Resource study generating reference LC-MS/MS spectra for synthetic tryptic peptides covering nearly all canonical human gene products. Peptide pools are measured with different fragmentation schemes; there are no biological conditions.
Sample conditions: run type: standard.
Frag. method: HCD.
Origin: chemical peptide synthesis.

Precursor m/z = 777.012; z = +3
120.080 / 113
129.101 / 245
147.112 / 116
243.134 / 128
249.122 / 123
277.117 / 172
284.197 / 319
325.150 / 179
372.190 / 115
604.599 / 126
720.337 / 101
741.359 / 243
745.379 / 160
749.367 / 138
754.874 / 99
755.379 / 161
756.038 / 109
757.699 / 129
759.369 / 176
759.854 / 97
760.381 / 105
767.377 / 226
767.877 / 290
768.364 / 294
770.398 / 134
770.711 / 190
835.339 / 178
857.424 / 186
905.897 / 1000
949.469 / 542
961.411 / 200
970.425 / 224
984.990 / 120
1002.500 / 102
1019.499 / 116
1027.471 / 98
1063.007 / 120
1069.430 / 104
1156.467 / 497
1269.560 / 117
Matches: {"EFIEPEIDESFKEDEEESK": 0.60}
Measured neutral mass: 2328.014 Da
Interpreted peaks:
120.080 / 113 = F immonium
129.101 / 245 = y1-H2O
147.112 / 116 = y1
243.134 / 128 = n/a
249.122 / 123 = a2
277.117 / 172 = b2
284.197 / 319 = n/a
325.150 / 179 = n/a
372.190 / 115 = b3-H2O
604.599 / 126 = n/a
720.337 / 101 = n/a
741.359 / 243 = n/a
745.379 / 160 = n/a
749.367 / 138 = n/a
754.874 / 99 = n/a
755.379 / 161 = n/a
756.038 / 109 = n/a
757.699 / 129 = n/a
759.369 / 176 = n/a
759.854 / 97 = n/a
760.381 / 105 = n/a
767.377 / 226 = n/a
767.877 / 290 = n/a
768.364 / 294 = n/a
770.398 / 134 = n/a
770.711 / 190 = n/a
835.339 / 178 = n/a
857.424 / 186 = n/a
905.897 / 1000 = y15++
949.469 / 542 = n/a
961.411 / 200 = y16-H2O++
970.425 / 224 = y16++
984.990 / 120 = n/a
1002.500 / 102 = n/a
1019.499 / 116 = n/a
1027.471 / 98 = n/a
1063.007 / 120 = n/a
1069.430 / 104 = n/a
1156.467 / 497 = n/a
1269.560 / 117 = n/a